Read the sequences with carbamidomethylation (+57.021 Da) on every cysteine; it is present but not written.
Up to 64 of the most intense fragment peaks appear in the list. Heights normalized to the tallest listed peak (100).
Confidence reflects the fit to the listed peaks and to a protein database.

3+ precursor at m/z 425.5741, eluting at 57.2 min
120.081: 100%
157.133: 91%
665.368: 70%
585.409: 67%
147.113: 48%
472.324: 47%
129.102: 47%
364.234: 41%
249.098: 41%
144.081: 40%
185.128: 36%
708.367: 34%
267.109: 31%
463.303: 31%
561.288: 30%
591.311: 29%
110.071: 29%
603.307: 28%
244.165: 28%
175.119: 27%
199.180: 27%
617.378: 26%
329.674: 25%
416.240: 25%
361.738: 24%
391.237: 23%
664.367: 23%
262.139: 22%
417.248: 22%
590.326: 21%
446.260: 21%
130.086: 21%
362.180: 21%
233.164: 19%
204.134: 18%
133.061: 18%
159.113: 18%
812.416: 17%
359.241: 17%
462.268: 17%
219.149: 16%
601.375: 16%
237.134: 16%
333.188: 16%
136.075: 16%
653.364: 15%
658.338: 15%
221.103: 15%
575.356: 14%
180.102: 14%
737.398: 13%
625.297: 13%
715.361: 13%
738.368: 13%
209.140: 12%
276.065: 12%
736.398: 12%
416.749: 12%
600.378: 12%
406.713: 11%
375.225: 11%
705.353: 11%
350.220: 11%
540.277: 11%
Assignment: LIHVPGPDAIDK - 99%
Modifications: none | Monoisotopic mass: 1273.7030 Da | Mass error: -2.0 ppm | Explained intensity: 27% | Cleavages seen: 9 of 11 | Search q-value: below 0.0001 | From protein: fructose-bisphosphate aldolase (DWX27_13295, A0A412P7Z0) | Protein positions: 27-38
Fragment assignments: 147.113 y1; 262.139 y2; 375.225 y3; 446.260 y4; 561.288 y5; 658.338 y6; 329.674 y6(2+); 715.361 y7; 812.416 y8; 406.713 y8(2+); 364.234 b3; 463.303 b4; 617.378 b6; 129.102 y1-18; 130.086 y1-17; 199.180 a2; 350.220 internal IHV; 110.071 imm. H

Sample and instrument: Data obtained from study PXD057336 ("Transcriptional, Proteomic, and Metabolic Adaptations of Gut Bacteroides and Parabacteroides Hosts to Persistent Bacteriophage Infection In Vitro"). The peptides result from digestion with trypsin. Note that the data were acquired on Orbitrap Exploris 480 with HCD fragmentation.